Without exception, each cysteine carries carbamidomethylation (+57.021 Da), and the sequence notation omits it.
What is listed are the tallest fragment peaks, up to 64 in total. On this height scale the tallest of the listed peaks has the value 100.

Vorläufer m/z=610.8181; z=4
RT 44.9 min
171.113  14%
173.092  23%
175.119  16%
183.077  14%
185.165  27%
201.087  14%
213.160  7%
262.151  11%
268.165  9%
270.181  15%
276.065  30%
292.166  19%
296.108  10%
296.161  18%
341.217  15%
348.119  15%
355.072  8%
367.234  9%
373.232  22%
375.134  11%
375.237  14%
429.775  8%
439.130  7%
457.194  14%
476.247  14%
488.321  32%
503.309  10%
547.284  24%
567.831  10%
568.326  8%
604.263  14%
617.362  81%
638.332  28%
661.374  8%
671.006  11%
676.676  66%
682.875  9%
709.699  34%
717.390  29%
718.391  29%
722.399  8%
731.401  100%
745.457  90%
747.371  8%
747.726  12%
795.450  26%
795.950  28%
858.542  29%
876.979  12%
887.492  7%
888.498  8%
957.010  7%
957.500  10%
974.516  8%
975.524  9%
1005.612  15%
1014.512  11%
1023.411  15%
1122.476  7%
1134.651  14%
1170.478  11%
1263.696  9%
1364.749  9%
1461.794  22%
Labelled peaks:
175.119  y(1)
262.151  y(2)
375.237  y(3)
488.321  y(4)
617.362  y(5)
745.457  y(6)
373.232  y(6)++
858.542  y(7)
429.775  y(7)++
1005.612  y(8)
503.309  y(8)++
1134.651  y(9)
567.831  y(9)++
1263.696  y(10)
1364.749  y(11)
682.875  y(11)++
1461.794  y(12)
731.401  y(12)++
795.450  y(13)++
876.979  y(14)++
638.332  y(15)+++
1014.512  y(16)++
676.676  y(16)+++
709.699  y(17)+++
201.087  b(2)
722.399  y(12)-H2O++
183.077  b(2)-H2O
296.161  b(3)-H2O
173.092  a(2)
185.165  LV-CO internal
213.160  LV internal
276.065  DC internal
292.166  YK internal
375.134  VDC internal
439.130  DCY internal
457.194  PTEE internal
604.263  PTEEF internal
795.950  y(13)++ isotope
Assignment: EALVDCYKPTEEFIKELLSR
Confidence: 0.99
Modified residues: only the fixed ones
Precursor error: +3.2 ppm
Backbone bonds with an ion: 18 of 19
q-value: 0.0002
Protein match: Protein phosphatase 1 regulatory subunit 14 (PPP1R14C, A0A5G2RL03)
Location: 131-150
Taxon: Sus scrofa
Order taken from the database: E1-A2
Further peaks fit a co-eluting peptide: GLVAIITGGASGLGLATAER [z=3] - b(2) 171.113, b(3) 270.181, b(4) 341.217, y(4) 476.247, y(5) 547.284, y(7) 717.390, y(9) 887.492

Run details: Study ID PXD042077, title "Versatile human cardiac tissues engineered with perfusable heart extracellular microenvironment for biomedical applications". Taxon: Sus scrofa domesticus. The sample: material: decellularized heart extracellular matrix hydrogel. The protease used was trypsin. Instrument: Q Exactive HF (fragmentation by HCD).